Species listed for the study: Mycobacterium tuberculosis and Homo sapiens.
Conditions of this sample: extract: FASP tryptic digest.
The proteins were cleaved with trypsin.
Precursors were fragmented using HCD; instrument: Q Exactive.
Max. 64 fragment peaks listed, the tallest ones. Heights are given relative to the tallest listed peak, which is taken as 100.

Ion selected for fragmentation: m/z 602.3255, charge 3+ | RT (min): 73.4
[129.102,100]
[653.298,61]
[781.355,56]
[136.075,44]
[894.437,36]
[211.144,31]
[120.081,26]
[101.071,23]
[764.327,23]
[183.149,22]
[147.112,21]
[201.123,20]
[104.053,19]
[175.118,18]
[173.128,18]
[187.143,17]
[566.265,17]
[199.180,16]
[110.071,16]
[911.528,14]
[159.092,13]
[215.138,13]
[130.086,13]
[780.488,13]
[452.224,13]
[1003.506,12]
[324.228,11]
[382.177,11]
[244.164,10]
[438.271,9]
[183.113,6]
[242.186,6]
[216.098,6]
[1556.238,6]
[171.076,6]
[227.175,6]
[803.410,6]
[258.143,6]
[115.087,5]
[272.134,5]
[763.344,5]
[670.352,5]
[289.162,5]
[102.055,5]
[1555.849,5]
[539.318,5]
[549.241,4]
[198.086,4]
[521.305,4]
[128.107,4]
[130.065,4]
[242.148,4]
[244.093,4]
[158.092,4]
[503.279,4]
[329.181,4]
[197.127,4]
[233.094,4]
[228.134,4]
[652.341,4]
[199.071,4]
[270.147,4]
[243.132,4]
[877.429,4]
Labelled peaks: y1 +R = 175.12 | y2 +N = 289.16 | y3 +Y = 452.22 | y4 +N = 566.27 | y5 +S = 653.30 | y6 +Q = 781.36 | y7 +I = 894.44 | b2 +LK = 242.19 | b7 = 780.49 | b8 +M = 911.53 | y1-NH3 = 158.09 | y2-NH3 = 272.13 | y4-NH3 = 549.24 | y6-H2O = 763.34 | y6-NH3 = 764.33 | y6-H2O++ = 382.18 | int PL-CO = 183.15 | int NT-H2O = 198.09 | int LL-CO = 199.18 | int PL = 211.14 | int NT = 216.10 | int LL = 227.18 | int LN = 228.13 | int TM = 233.09 | int IQ = 242.15 | int PLL = 324.23 | int LNT = 329.18 | int PLLN = 438.27 | int PLLNT = 539.32 | int PLLNTM = 670.35 | imm Q = 101.07 | imm M = 104.05 | imm Y = 136.08
Call: LKPLLNTMIQSNYNR
How sure: 98%
PTMs: none; Formula: C79H133N23O23S; Monoisotopic mass: 1803.9665 Da; Species: Homo sapiens; Neutral mass: 1803.955 Da